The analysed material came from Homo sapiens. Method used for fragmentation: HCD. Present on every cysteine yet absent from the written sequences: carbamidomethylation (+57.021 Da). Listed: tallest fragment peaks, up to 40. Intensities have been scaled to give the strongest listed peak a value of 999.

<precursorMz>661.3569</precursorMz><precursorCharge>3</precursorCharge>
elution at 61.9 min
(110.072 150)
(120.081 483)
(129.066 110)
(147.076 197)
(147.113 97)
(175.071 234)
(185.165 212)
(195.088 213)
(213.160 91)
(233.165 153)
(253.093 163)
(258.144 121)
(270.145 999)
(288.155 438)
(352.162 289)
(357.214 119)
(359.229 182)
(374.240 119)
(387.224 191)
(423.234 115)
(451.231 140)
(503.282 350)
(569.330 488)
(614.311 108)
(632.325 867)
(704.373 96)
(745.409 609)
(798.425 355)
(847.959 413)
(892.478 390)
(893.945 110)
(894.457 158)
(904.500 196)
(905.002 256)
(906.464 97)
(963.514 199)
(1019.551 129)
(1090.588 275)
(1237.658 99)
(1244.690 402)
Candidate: SSLVVDHPALAFLEENLK, near certain
Modified residues: none
Chemical formula: C90H144N22O28
Calculated mass: 1981.0520 Da
Precursor mass error: -1.6 ppm
Bonds covered: 12 of 17
Protein's organism: Homo sapiens
Precursor neutral mass: 1981.049 Da
Residues whose order the peaks leave open: V5-H7, P8-A9, N16-L17
Matched peaks:
270.145 b3-H2O
632.325 y5
745.409 y6
120.081 imm F
288.155 b3
847.959 y15 2+
1244.690 y11
892.478 y7
798.425 y14 2+
503.282 y4
352.162 internal-VDH
1090.588 b11
905.002 y16 2+ isotope
175.071 b2
185.165 internal-LV-CO
963.514 y8
147.076 a2
904.500 y16 2+
387.224 b4
359.229 a4
253.093 internal-DH
110.072 imm H
451.231 internal-VVDH
1019.551 b10
357.214 y3-NH3
374.240 y3
614.311 y5-H2O
1237.658 b12
147.113 y1
906.464 b9
213.160 internal-LV